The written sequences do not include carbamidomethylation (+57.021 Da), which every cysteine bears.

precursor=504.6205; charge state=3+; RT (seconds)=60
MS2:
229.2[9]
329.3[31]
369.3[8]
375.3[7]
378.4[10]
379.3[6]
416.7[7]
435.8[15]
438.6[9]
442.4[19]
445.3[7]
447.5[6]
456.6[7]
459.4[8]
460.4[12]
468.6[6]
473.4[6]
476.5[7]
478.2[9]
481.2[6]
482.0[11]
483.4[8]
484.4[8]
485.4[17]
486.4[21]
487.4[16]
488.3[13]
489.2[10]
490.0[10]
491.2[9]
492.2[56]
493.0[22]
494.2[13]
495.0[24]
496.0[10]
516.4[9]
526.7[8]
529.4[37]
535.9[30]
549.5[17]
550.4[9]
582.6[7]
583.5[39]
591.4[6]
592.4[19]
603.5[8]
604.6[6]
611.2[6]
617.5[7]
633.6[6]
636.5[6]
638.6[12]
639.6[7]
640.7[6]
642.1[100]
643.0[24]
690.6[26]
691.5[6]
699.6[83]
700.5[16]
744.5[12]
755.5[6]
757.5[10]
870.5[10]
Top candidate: RLAAETIDISLPGR
Match probability: 0.99
Molecular formula: C65H114N20O21; Intensity explained: 43%; Bonds covered: 5 of 13; Measured neutral mass: 1510.840 Da; Specificity: one end was not made by the enzyme
Peak annotations: 329.3 y3, 369.3 b7-18^2, 378.4 b7^2, 435.8 y8^2 or b8^2, 442.4 y4, 483.4 b9-18^2, 486.4 y9^2, 492.2 b9^2, 529.4 y5, 535.9 b10^2, 583.5 b11-18^2, 592.4 b11^2, 642.1 y6 or b6, 755.5 b7, 757.5 y7, 870.5 b8 or y8

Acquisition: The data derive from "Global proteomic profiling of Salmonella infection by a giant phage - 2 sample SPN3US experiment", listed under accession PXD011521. Cleavage enzyme: trypsin. The experiment used LTQ Orbitrap Velos as its mass spectrometer. Low-resolution MS/MS; allow 0.5 m/z on fragment masses.